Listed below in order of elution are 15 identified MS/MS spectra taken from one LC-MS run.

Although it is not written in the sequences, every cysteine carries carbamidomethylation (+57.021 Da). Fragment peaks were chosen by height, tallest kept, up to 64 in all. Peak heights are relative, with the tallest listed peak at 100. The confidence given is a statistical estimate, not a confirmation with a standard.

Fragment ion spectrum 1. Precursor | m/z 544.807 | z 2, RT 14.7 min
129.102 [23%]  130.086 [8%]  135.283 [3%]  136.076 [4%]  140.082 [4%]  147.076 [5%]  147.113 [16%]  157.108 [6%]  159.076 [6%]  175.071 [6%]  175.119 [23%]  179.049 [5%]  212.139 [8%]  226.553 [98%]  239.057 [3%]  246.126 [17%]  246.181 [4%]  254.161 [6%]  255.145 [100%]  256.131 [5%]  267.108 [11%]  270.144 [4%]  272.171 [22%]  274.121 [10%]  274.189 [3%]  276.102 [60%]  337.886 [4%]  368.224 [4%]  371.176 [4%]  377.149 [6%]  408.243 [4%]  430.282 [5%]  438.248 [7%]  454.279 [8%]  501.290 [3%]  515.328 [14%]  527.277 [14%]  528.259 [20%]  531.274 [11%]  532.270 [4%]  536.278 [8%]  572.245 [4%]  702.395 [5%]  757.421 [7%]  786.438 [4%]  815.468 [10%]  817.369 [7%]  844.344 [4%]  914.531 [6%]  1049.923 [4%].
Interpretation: SSVIVRDNAK (highly likely)
PTMs: none
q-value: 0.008
Observed mass: 1087.599 Da
Peak labels:
129.102 → y1-H2O+
130.086 → y1-NH3+
147.076 → a2+
147.113 → y1+
175.071 → b2+
256.131 → b3-H2O+
408.243 → y7++
501.290 → y9++
702.395 → y6+
757.421 → b7+
815.468 → y7+
914.531 → y8+

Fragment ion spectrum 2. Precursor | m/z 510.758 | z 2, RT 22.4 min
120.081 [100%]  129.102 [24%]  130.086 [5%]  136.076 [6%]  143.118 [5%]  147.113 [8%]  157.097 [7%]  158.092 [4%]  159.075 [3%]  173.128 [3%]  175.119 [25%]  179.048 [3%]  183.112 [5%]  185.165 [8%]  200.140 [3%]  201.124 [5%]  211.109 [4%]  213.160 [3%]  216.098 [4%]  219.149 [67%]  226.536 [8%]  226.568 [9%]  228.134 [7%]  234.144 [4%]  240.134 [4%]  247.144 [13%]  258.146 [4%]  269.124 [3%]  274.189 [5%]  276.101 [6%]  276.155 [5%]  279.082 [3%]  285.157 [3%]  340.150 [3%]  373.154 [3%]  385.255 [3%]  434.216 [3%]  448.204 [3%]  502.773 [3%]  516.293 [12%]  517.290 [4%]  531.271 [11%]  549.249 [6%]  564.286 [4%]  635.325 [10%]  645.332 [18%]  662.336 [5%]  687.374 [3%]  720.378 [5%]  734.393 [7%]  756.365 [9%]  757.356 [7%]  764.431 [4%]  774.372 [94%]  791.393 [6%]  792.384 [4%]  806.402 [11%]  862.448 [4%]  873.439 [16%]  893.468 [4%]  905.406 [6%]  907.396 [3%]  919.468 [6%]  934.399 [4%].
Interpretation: FVEENQVR (almost certain)
PTMs: none
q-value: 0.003
Observed mass: 1019.501 Da
Peak labels:
120.081 → immonium F
158.092 → y1-NH3+
175.119 → y1+
219.149 → a2+
247.144 → b2+
274.189 → y2+
516.293 → y4+
645.332 → y5+
756.365 → y6-H2O+
774.372 → y6+
873.439 → y7+
Another precursor seems to contribute: VGAATETELK (2+, m/z 509.77): y1+ 147.113, b2+ 157.097, b3+ 228.134, y6+ 720.378, y8+ 862.448, y9+ 919.468

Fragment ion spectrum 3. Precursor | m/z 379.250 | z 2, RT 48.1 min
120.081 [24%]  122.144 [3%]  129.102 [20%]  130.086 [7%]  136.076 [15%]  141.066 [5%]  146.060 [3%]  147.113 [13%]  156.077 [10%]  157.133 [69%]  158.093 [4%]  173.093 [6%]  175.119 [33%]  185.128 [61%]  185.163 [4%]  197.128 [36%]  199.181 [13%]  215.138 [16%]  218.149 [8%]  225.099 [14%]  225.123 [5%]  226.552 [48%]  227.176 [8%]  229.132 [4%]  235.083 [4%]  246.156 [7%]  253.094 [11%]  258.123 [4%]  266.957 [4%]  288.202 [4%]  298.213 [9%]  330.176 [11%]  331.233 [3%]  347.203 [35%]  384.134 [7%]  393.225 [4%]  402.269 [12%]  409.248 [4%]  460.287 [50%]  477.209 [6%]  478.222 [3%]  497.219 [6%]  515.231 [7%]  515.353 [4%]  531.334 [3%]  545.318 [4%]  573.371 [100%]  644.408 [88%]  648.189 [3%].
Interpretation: ALILTAR (highly likely)
PTMs: none
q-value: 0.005
Observed mass: 756.485 Da
Peak labels:
157.133 → a2+
158.093 → y1-NH3+
173.093 → internal TA
175.119 → y1+
185.128 → b2+
197.128 → internal LT-H2O
199.181 → internal LI-CO
215.138 → internal LT
227.176 → internal LI
229.132 → y2-NH3+
246.156 → y2+
298.213 → b3+
330.176 → y3-NH3+
347.203 → y3+
460.287 → y4+
573.371 → y5+

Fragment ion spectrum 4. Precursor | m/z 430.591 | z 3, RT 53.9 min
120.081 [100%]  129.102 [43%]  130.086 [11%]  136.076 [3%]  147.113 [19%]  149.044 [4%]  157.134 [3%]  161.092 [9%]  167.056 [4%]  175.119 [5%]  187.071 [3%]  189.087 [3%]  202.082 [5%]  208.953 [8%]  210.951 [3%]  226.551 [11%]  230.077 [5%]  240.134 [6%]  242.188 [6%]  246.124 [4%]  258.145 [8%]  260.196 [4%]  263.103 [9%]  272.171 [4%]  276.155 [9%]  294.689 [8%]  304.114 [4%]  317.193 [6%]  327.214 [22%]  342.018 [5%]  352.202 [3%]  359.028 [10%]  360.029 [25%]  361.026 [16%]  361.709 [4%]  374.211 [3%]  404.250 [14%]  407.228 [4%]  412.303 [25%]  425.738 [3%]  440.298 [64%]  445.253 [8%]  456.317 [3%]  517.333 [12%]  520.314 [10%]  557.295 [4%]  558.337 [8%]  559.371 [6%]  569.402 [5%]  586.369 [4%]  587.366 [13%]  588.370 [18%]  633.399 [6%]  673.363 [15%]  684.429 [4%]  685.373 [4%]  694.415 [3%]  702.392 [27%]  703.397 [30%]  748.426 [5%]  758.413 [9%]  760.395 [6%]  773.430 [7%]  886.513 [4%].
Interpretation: RIGLFDALKEK (almost certain)
PTMs: none
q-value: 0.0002
Observed mass: 1288.751 Da
Peak labels:
120.081 → immonium F
129.102 → y1-H2O+
130.086 → y1-NH3+
147.113 → y1+
187.071 → internal DA
242.188 → internal LK
258.145 → y2-H2O+
263.103 → internal FD
276.155 → y2+
294.689 → y5++
327.214 → b3+
352.202 → y6++
404.250 → y3+
412.303 → a4+
425.738 → y7++
440.298 → b4+
517.333 → y4+
559.371 → a5+
587.366 → b5+
588.370 → y5+
702.392 → b6+
703.397 → y6+
773.430 → b7+
886.513 → b8+

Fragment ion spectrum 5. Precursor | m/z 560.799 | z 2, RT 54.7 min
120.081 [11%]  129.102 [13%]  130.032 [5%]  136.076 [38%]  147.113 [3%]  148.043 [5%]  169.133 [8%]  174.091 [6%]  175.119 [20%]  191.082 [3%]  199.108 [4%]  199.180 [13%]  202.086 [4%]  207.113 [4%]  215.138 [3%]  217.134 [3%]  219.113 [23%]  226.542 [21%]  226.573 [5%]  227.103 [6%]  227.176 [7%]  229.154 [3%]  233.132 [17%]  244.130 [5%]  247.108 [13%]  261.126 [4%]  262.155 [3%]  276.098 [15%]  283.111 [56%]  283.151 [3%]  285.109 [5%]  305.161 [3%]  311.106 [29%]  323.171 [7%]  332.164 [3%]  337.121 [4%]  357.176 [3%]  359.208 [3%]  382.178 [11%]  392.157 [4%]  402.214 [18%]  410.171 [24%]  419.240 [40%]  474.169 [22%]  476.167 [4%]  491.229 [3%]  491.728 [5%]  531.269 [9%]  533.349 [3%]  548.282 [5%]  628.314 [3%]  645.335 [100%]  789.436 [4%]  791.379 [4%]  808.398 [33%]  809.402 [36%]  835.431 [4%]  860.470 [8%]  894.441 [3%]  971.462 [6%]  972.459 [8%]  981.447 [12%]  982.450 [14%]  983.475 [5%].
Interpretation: M(ox)IAGLEEITK (highly likely)
PTMs: oxidation on M1
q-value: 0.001
Observed mass: 1119.583 Da
Peak labels:
129.102 → y1-H2O+
147.113 → y1+
233.132 → a2+
261.126 → b2+
332.164 → b3+
789.436 → y7+
860.470 → y8+
Another precursor seems to contribute: M(ox)YYPEPFR (2+, m/z 559.75): y1+ 175.119, b2+ 311.106, y3+ 419.240, b3+ 474.169, y4+ 548.282, y5+ 645.335, y6+ 808.398, y7+ 971.462

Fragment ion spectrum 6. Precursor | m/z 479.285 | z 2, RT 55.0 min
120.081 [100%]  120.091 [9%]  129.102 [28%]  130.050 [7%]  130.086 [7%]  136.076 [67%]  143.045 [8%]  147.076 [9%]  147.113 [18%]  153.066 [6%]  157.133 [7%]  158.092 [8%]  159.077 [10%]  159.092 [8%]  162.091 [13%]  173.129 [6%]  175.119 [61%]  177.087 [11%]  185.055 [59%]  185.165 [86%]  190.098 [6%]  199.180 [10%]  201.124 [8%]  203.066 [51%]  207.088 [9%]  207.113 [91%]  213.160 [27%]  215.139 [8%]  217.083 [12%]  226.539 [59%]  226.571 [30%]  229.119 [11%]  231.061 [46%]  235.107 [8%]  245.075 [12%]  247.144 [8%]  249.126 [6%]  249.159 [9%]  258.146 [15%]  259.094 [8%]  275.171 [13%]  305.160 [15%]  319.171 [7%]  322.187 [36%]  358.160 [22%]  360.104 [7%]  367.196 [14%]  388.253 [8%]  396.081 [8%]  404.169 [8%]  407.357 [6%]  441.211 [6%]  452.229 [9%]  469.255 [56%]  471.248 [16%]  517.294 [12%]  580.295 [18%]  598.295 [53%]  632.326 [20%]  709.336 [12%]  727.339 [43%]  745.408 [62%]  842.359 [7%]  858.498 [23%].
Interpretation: VLLDELQK (almost certain)
PTMs: none
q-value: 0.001
Observed mass: 956.555 Da
Peak labels:
129.102 → y1-H2O+
130.086 → y1-NH3+
147.113 → y1+
185.165 → a2+
213.160 → b2+
258.146 → y2-NH3+
275.171 → y2+
358.160 → internal LDE
388.253 → y3+
471.248 → internal LLDE
517.294 → y4+
632.326 → y5+
745.408 → y6+
858.498 → y7+

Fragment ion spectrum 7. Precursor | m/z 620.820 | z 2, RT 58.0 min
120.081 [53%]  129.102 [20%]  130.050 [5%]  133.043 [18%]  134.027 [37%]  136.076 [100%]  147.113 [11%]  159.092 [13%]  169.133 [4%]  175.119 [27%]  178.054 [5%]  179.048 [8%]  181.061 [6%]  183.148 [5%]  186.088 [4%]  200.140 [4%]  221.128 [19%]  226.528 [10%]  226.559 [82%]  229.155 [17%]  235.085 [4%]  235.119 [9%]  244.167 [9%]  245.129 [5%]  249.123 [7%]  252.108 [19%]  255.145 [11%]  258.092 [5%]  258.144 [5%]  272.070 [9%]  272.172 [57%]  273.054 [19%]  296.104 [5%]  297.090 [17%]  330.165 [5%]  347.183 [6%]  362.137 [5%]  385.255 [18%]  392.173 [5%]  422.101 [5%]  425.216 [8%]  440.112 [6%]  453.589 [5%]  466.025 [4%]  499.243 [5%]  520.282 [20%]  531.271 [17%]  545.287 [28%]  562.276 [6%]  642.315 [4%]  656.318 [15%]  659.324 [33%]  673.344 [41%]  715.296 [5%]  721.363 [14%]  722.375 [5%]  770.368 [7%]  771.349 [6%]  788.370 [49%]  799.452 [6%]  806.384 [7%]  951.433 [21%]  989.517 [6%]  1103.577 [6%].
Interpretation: HNLLQDPFEK (highly likely)
PTMs: none
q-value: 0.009
Observed mass: 1239.625 Da
Peak labels:
120.081 → immonium F
129.102 → y1-H2O+
147.113 → y1+
235.085 → b2-NH3+
252.108 → b2+
258.144 → y2-H2O+
347.183 → b3-H2O+
520.282 → y4+
721.363 → b6+
989.517 → y8+
1103.577 → y9+

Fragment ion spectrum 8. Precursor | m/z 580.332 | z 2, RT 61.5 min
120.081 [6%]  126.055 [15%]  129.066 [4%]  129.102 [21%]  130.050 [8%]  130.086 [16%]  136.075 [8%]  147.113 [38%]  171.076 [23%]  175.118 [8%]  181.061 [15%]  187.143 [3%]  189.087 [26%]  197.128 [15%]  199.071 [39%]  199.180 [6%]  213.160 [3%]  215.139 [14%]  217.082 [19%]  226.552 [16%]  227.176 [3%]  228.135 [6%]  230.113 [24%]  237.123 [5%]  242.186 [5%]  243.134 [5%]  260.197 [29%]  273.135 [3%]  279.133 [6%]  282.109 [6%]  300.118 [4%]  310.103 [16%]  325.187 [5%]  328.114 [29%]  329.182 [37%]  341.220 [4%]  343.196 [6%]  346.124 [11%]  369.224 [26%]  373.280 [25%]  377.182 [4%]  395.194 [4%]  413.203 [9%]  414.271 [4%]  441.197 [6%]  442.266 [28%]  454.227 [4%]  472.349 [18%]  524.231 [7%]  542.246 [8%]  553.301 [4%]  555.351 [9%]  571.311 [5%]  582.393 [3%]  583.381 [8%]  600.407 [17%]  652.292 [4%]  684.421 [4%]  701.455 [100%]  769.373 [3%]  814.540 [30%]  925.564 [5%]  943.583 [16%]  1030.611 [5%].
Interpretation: ESEITQVILK (almost certain)
PTMs: none
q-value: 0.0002
Observed mass: 1158.649 Da
Peak labels:
129.102 → y1-H2O+
130.086 → y1-NH3+
147.113 → y1+
187.143 → internal IT-CO
189.087 → a2+
197.128 → internal IT-H2O
199.071 → b2-H2O+
199.180 → internal IL-CO
213.160 → internal VI
215.139 → internal IT
217.082 → b2+
227.176 → internal IL
228.135 → internal QV
230.113 → internal TQ
242.186 → y2-H2O+
243.134 → internal EI
260.197 → y2+
325.187 → internal ITQ-H2O
328.114 → b3-H2O+
329.182 → internal TQV
341.220 → internal QVI
343.196 → internal ITQ
346.124 → b3+
373.280 → y3+
441.197 → b4-H2O+
442.266 → internal ITQV
472.349 → y4+
542.246 → b5-H2O+
583.381 → y5-NH3+
600.407 → y5+
701.455 → y6+
769.373 → b7-H2O+
814.540 → y7+
925.564 → y8-H2O+
943.583 → y8+
1030.611 → y9+

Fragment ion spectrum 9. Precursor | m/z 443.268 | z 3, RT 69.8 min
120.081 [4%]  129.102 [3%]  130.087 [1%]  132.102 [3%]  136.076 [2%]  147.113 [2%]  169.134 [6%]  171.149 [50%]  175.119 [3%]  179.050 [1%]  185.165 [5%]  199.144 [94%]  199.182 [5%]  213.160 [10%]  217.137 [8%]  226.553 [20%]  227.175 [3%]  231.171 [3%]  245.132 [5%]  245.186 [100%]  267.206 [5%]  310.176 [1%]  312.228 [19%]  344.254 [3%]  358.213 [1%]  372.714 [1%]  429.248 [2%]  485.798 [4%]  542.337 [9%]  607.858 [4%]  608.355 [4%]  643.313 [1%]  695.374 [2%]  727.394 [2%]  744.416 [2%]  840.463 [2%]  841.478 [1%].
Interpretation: IMILIGLENRR (highly likely)
PTMs: none
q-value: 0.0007
Observed mass: 1326.782 Da
Peak labels:
175.119 → y1+
217.137 → a2+
245.132 → b2+
358.213 → b3+
372.714 → y6++
429.248 → y7++
485.798 → y8++
542.337 → y9++
607.858 → y10++
608.355 → y10++ M+1
727.394 → y6-NH3+
744.416 → y6+
840.463 → y7-NH3+

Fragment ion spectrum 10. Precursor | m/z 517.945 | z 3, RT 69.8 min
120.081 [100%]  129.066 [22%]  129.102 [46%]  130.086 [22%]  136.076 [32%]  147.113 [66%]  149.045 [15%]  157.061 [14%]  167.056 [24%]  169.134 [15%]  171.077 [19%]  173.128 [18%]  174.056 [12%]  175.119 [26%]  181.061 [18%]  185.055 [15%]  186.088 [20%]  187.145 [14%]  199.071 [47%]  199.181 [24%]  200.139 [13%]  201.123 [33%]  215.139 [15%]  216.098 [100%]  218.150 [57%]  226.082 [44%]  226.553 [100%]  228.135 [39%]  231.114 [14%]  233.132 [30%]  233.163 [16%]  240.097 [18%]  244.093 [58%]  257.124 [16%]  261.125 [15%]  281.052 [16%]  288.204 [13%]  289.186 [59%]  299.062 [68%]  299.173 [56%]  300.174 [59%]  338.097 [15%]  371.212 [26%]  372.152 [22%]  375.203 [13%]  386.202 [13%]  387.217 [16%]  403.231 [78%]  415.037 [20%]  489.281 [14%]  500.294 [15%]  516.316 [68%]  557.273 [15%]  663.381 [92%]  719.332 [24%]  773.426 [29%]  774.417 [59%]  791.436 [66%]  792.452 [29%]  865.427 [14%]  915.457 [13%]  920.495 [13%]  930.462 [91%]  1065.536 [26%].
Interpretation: M(ox)IIISLDNFEGKR (highly likely)
PTMs: oxidation on M1
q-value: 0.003
Observed mass: 1550.813 Da
Peak labels:
120.081 → immonium F
175.119 → y1+
233.132 → a2+
261.125 → b2+
489.281 → y4+
865.427 → y7+
1065.536 → y9+

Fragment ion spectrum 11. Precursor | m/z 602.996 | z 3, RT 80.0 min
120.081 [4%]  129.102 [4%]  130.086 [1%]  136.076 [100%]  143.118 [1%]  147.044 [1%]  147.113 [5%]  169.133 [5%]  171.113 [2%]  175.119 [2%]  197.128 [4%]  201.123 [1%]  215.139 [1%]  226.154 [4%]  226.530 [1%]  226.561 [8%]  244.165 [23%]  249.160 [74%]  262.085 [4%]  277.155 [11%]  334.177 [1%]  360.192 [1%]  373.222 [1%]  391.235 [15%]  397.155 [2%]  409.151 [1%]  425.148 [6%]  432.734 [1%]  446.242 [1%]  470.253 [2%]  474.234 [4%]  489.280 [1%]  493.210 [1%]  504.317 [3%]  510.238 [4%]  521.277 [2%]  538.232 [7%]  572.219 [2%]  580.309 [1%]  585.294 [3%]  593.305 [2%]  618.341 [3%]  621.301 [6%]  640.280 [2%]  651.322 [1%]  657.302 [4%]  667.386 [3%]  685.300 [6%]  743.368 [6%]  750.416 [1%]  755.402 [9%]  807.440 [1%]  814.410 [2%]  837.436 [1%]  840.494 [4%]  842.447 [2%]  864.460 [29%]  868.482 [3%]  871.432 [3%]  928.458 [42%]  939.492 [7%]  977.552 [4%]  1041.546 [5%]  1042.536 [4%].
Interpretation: RIGEELGIPVYLYER (almost certain)
PTMs: none
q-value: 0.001
Observed mass: 1805.966 Da
Peak labels:
136.076 → immonium Y
175.119 → y1+
360.192 → internal PVY
470.253 → y7++
580.309 → y4+
585.294 → b5+
743.368 → y5+
755.402 → b7+
840.494 → a8+
842.447 → y6+
868.482 → b8+
939.492 → y7+
Another precursor seems to contribute: YLGGM(ox)YIFPK (2+, m/z 602.81): y1+ 147.113, y2+ 244.165, b2+ 277.155, b3+ 334.177, y3+ 391.235, y4+ 504.317, b5+ 538.232, y6+ 814.410, y7+ 871.432, y8+ 928.458, y9+ 1041.546

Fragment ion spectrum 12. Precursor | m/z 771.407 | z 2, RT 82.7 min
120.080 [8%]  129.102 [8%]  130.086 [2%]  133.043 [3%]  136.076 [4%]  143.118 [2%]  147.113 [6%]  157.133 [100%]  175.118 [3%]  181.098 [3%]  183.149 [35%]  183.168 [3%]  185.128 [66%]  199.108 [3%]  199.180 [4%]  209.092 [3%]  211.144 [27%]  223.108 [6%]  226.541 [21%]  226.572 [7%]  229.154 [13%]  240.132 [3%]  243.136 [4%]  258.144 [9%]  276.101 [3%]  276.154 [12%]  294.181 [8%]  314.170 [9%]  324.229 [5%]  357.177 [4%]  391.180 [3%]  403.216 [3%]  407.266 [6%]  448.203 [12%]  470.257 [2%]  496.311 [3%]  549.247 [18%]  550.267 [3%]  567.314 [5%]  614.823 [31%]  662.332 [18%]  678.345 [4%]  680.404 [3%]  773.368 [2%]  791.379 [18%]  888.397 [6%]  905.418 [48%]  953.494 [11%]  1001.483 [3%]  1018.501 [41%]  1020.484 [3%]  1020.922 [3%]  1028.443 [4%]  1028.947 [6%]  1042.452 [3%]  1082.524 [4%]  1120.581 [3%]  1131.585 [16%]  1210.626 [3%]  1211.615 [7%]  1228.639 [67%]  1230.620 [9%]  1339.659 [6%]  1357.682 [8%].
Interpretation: AIEPLLNELTGDEK (almost certain)
PTMs: none
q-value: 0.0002
Observed mass: 1540.799 Da
Peak labels:
129.102 → y1-H2O+
130.086 → y1-NH3+
147.113 → y1+
157.133 → a2+
183.149 → internal PL-CO
185.128 → b2+
211.144 → internal PL
243.136 → internal IE
258.144 → y2-H2O+
276.154 → y2+
314.170 → b3+
324.229 → internal PLL
357.177 → internal LNE
391.180 → y3+
448.203 → y4+
470.257 → internal LLNE
549.247 → y5+
567.314 → internal PLLNE
614.823 → y11++
662.332 → y6+
773.368 → y7-H2O+
791.379 → y7+
888.397 → y8-NH3+
905.418 → y8+
1001.483 → y9-NH3+
1018.501 → y9+
1131.585 → y10+
1210.626 → y11-H2O+
1211.615 → y11-NH3+
1228.639 → y11+
1339.659 → y12-H2O+
1357.682 → y12+

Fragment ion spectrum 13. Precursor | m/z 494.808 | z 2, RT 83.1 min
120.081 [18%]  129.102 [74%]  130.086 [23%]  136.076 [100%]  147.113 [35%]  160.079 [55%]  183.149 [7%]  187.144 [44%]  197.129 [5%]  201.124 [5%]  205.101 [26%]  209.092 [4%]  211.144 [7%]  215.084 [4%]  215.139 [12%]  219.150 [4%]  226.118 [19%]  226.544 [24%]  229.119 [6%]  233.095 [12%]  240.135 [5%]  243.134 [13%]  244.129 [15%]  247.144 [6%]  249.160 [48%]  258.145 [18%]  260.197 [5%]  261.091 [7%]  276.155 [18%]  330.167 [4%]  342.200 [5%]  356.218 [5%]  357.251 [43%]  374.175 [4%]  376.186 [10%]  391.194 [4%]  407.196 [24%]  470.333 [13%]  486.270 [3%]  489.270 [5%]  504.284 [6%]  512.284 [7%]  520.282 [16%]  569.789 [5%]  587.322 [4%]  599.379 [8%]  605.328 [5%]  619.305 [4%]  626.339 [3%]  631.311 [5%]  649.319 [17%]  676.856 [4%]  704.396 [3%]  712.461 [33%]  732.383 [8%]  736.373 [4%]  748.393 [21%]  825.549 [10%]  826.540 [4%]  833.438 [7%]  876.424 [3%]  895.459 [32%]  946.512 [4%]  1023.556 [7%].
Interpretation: YLLELPLK (almost certain)
PTMs: none
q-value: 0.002
Observed mass: 987.601 Da
Peak labels:
129.102 → y1-H2O+
130.086 → y1-NH3+
136.076 → immonium Y
147.113 → y1+
249.160 → a2+
260.197 → y2+
356.218 → internal LLE
357.251 → y3+
470.333 → y4+
599.379 → y5+
712.461 → y6+
825.549 → y7+
Another precursor seems to contribute: MTLDKFVEIMEK (3+, m/z 495.26): b2+ 233.095, y2+ 276.155, y3+ 407.196, y4+ 520.282, y5+ 649.319, b6+ 736.373, y6+ 748.393, y7+ 895.459, y8+ 1023.556

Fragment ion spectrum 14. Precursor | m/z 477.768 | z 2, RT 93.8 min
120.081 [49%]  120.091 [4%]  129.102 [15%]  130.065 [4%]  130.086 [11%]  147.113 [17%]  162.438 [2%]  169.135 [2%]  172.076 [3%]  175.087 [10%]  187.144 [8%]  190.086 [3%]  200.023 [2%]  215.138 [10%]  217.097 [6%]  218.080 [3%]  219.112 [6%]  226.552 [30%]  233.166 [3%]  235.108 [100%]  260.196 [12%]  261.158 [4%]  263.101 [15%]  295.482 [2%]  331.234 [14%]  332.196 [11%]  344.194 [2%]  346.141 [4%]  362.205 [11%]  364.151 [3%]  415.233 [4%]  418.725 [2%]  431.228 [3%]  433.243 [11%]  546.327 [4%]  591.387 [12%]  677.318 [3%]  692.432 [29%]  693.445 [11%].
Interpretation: DFTLFALK (almost certain)
PTMs: none
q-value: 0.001
Observed mass: 953.521 Da
Peak labels:
120.081 → immonium F
129.102 → y1-H2O+
130.086 → y1-NH3+
147.113 → y1+
187.144 → internal TL-CO
215.138 → internal TL
219.112 → internal FA
233.166 → internal LF-CO
235.108 → a2+
260.196 → y2+
261.158 → internal LF
263.101 → b2+
331.234 → y3+
332.196 → internal LFA
344.194 → internal FTL-H2O
346.141 → b3-H2O+
362.205 → internal FTL
364.151 → b3+
433.243 → internal TLFA
591.387 → y5+
677.318 → b6-H2O+
692.432 → y6+

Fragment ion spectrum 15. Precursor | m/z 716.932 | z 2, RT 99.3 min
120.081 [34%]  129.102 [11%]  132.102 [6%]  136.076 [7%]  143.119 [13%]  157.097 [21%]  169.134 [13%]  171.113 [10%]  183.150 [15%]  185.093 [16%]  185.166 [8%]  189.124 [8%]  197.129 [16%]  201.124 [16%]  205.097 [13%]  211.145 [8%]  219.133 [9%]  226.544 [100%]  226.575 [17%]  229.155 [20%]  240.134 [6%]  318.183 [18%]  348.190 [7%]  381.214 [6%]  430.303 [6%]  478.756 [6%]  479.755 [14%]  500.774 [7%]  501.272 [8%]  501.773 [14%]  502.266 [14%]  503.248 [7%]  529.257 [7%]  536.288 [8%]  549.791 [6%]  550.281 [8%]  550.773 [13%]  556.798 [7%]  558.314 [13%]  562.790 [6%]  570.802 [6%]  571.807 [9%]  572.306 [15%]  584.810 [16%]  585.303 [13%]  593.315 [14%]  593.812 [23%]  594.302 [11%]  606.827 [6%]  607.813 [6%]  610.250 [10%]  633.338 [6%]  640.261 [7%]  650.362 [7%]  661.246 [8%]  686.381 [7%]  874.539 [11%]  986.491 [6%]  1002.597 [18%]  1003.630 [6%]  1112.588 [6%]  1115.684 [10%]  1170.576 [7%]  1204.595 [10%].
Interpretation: GFIIGAPIAYLLGK (highly likely)
PTMs: none
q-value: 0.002
Observed mass: 1431.849 Da
Peak labels:
120.081 → immonium F
129.102 → y1-H2O+
136.076 → immonium Y
205.097 → b2+
318.183 → b3+
430.303 → y4+
874.539 → y8+
1002.597 → y10+
1115.684 → y11+

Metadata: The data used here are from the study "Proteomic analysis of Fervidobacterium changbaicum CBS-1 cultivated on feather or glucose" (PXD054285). Species of origin: Fervidobacterium changbaicum. Digestion enzyme: trypsin. The measurements were made on Orbitrap Exploris 480.